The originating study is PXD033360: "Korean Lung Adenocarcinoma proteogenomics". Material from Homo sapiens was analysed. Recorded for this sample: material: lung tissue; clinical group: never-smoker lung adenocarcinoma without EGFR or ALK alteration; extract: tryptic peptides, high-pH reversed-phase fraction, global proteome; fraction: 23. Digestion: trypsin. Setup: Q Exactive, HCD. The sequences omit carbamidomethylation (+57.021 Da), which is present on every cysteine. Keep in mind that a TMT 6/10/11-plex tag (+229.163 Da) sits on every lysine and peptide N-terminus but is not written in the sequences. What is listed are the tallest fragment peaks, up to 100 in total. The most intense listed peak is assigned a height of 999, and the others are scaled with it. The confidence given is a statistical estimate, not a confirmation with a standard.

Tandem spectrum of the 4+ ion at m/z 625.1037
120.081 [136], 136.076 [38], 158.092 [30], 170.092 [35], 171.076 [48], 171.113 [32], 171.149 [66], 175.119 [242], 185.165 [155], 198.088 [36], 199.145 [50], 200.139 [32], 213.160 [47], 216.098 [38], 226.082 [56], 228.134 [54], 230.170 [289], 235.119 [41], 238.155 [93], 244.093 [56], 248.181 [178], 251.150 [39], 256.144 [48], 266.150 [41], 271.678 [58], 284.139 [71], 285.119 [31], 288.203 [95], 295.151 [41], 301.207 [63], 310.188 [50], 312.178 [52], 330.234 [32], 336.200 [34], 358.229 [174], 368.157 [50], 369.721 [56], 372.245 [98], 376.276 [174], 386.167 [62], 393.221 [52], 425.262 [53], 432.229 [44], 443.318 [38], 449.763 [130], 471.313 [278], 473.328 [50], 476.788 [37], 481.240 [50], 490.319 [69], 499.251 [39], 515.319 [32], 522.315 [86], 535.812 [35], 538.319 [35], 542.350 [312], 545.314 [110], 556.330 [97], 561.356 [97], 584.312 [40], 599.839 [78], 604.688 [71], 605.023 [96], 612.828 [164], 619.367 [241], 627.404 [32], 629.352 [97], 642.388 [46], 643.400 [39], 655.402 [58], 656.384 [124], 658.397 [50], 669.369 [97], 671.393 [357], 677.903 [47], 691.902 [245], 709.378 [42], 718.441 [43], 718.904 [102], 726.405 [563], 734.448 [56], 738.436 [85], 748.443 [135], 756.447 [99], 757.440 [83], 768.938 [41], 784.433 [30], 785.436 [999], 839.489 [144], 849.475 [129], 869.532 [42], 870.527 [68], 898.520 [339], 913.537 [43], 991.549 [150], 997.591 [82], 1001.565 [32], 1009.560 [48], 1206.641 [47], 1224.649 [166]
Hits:
1. QLAENLVVIGGTSM(+15.99)LPGFLHR: probable
Modified residues: oxidation on M14; Precursor mass error: +5.3 ppm; Bonds covered: 13 of 20; Protein match: Actin-related protein 10 (ACTR10, Q9NZ32); Organism: Homo sapiens; Precursor neutral mass: 2496.386 Da
Labelled peaks: immonium F 120.081, y1-NH3 158.092, y1 175.119, int(GGT-H2O) 198.088, int(GGT) 216.098, int(IGG) 228.134, whole tag 230.170, y2-NH3 295.151, y2 312.178, a1 330.234, b1 358.229, y3 425.262, a2 443.318, b2 471.313, b3 542.350, y5 629.352, a4 643.400, b4 671.393, y6-NH3 709.378, y6 726.405, a5 757.440, b5 785.436, y7 839.489, a6 870.527, b6 898.520, b7 997.591, y9-CH4SO 1009.560, y12-CH4SO 1224.649